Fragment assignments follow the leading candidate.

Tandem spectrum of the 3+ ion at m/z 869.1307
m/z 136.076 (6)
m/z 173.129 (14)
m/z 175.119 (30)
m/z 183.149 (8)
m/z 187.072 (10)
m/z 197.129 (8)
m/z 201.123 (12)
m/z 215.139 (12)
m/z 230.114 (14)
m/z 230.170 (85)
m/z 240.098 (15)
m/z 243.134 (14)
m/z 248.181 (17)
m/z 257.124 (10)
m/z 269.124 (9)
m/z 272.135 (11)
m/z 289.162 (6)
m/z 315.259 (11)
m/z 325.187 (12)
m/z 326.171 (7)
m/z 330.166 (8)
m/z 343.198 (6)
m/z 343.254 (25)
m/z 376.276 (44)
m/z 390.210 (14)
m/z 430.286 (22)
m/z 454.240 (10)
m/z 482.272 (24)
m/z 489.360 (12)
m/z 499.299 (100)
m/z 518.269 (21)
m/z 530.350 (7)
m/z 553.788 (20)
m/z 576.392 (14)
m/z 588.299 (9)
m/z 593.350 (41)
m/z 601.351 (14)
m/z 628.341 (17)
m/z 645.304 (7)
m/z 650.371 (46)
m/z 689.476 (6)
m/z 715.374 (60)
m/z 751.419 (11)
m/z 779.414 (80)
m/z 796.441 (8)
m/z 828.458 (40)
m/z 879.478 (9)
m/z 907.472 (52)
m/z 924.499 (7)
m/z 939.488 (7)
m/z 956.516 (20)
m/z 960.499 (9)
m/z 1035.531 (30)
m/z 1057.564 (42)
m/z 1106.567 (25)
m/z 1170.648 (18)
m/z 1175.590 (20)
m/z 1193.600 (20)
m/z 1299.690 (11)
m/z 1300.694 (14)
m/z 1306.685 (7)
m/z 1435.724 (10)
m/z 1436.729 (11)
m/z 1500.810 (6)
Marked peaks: [(175.12, "y1"), (289.16, "y2"), (499.30, "y4"), (628.34, "y5"), (715.37, "y6"), (828.46, "y7"), (956.52, "y8"), (1057.56, "y9"), (1170.65, "y10"), (1299.69, "y11"), (343.25, "b1"), (430.29, "b2"), (593.35, "b3"), (650.37, "b4"), (779.41, "b5"), (907.47, "b6"), (1035.53, "b7"), (1106.57, "b8"), (1193.60, "b9"), (1306.69, "b10"), (1435.72, "b11"), (272.14, "y2-NH3"), (482.27, "y4-NH3"), (939.49, "y8-NH3"), (1175.59, "b9-H2O"), (315.26, "a1"), (751.42, "a5"), (879.48, "a6"), (173.13, "int SL-CO"), (187.07, "int GE"), (197.13, "int IT-H2O"), (201.12, "int SL"), (215.14, "int IT"), (230.11, "int TQ"), (243.13, "int LE"), (257.12, "int QQ"), (325.19, "int PIN"), (330.17, "int SLE"), (343.20, "int ITQ"), (136.08, "immonium Y"), (230.17, "tag ion"), (1300.69, "y11 isotope"), (1436.73, "b11 isotope")]
Likeliest peptide: [TMT6plex]-LSYGEQQASLEITQISEPINR
Estimated confidence: confident, 99%
Mods: a TMT 6/10/11-plex tag on the N-terminus | Molecular formula: C110[13C]4H186N29[15N]O39 | Calculated mass: 2604.3598 Da | Error: +4.0 ppm | Bond coverage: 19 of 20 | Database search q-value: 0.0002

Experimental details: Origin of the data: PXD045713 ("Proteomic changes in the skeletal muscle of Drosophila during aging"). Sample species: Drosophila melanogaster. enzyme=trypsin. Fragment spectra were generated by HCD and measured on Orbitrap Fusion.